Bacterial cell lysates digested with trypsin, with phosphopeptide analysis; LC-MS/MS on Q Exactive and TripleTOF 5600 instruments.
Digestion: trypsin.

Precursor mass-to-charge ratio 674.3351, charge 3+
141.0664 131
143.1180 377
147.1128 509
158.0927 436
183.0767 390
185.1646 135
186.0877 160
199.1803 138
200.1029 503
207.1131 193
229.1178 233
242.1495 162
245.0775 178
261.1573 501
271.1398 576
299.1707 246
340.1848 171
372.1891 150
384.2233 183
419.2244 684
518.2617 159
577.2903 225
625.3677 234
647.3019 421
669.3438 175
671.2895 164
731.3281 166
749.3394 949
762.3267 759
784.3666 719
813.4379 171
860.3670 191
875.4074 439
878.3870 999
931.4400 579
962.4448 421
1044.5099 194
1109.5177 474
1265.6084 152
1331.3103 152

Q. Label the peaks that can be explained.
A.
ion	m/z
y1 +K	147.1128
y2 +N	261.1573
y4 +EQ	518.2617
y5 +E	647.3019
y6 +D	762.3267
y7 +L	875.4074
y8 +S	962.4448
y9 +F	1109.5177
y11 +GV	1265.6084
b2 +AQ	200.1029
b3 +A	271.1398
b4 +L	384.2233
b6 +LQ	625.3677
b8 +MG	813.4379
y3-NH3	372.1891
b2-NH3	183.0767
int LD	229.1178
int LQ	242.1495
int DE	245.0775

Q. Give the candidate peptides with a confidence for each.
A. {"AQALLQMGVFSLDEEQNK": 0.90}
Probably mixed in: DPLESEIFLVEGDSAGGSAK (3+), giving y5 419.2244, b6 671.2895, y9 749.3394, y10 878.3870, b8 931.4400